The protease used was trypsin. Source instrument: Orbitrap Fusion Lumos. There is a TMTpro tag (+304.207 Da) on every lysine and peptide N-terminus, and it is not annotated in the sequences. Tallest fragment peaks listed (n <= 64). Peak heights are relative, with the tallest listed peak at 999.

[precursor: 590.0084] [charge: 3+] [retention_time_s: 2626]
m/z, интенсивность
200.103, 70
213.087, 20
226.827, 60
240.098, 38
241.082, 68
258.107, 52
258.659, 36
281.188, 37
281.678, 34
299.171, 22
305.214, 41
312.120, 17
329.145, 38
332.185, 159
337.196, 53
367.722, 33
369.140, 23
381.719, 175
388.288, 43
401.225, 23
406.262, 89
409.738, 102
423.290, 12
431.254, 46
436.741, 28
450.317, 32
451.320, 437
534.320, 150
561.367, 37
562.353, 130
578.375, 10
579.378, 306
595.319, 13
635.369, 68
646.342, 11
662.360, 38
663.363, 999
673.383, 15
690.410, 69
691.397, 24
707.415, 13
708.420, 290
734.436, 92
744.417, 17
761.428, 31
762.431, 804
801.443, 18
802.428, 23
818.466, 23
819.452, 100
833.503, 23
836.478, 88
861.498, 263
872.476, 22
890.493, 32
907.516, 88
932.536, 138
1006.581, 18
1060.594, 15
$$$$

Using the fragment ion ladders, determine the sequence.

Converting the precursor at m/z 590.0084 (3+) to neutral mass gives 1767.003 Da.

y series from the C-terminal end, starting value H2O + H+ (19.018):
y1 451.320: +432.302 = K(+304.21)
y2 579.378: +128.058 = Q
y3 708.420: +129.042 = E
y4 836.478: +128.058 = Q
y5 907.516: +71.038 = A
y6 1006.581: +99.065 = V
Last y ion to MH+: 761.43 = unidentified residues

From a start of one proton (1.007), the b ions read from the N-terminal end:
b1 406.262: +405.255 = T with the terminal +304.21
b2 534.320: +128.058 = Q
b3 663.363: +129.043 = E
b4 762.431: +99.068 = V
b5 861.498: +99.067 = V
b6 932.536: +71.038 = A
b7 1060.594: +128.058 = Q
Mass difference, last b ion to MH+ minus H2O: 689.41 = unidentified residues

With a calculated mass of 1767.002 Da, TQEVVAQEQK is the matched peptide.

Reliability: 0.99
Labelled peaks: {"AQ internal": 200.10, "QE-H2O internal": 240.10, "QE internal": 258.11, "y(2)-NH3^2": 281.68, "VAQ internal": 299.17, "cleaved tag": 305.21, "AQE internal": 329.15, "b(1)": 406.26, "y(4)-H2O^2": 409.74, "y(1)": 451.32, "b(2)": 534.32, "y(2)-H2O": 561.37, "y(2)-NH3": 562.35, "y(2)": 579.38, "a(3)": 635.37, "b(3)-NH3": 646.34, "b(3)": 663.36, "y(3)-H2O": 690.41, "y(3)-NH3": 691.40, "y(3)": 708.42, "a(4)": 734.44, "b(4)-H2O": 744.42, "b(4)": 762.43, "y(4)-H2O": 818.47, "y(4)-NH3": 819.45, "a(5)": 833.50, "y(4)": 836.48, "b(5)": 861.50, "y(5)-NH3": 890.49, "y(5)": 907.52, "b(6)": 932.54, "y(6)": 1006.58, "b(7)": 1060.59}